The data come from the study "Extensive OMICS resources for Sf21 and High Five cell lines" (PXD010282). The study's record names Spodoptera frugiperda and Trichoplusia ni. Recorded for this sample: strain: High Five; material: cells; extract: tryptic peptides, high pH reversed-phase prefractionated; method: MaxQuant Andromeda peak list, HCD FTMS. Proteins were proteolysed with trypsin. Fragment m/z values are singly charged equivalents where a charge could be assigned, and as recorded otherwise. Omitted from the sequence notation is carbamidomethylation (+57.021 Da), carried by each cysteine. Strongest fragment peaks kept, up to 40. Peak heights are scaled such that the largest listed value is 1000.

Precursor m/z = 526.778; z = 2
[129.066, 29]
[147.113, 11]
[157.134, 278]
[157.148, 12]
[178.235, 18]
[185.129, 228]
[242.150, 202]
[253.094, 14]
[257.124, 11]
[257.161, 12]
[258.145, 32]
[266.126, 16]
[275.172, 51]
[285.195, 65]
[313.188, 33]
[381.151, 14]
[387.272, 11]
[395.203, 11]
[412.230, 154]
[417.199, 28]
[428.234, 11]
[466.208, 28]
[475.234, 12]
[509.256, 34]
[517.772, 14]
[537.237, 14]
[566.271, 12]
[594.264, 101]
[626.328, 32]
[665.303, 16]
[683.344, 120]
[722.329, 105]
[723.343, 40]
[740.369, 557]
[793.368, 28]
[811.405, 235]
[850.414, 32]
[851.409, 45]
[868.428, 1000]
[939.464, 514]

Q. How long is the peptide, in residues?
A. The peptide has 11 residues.

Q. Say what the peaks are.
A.
129.066: int AG
147.113: y1
157.134: a2
185.129: b2
242.150: b3
253.094: int DH
257.124: int AGAG
257.161: y2-H2O
258.145: y2-NH3
266.126: int HQ
275.172: y2
285.195: a4
313.188: b4
381.151: int DHQ
395.203: y3-NH3
412.230: y3
517.772: parent-H2O 2+
626.328: y5
683.344: y6
723.343: y7-NH3
740.369: y7
811.405: y8
850.414: y9-H2O
851.409: y9-NH3
868.428: y9
939.464: y10

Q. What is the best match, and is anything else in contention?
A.
1) LAGAGGVDHQK: very high, 99%

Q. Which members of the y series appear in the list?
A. y1, y2, y3, y5, y6, y7, y8, y9 and y10.

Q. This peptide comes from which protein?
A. Mitochondrial-processing peptidase subunit beta (LOC118271558, A0A2H1VE55, Spodoptera frugiperda), residues 220 to 230; number of other genes with the same peptide: 1.

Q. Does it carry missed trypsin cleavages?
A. No, none.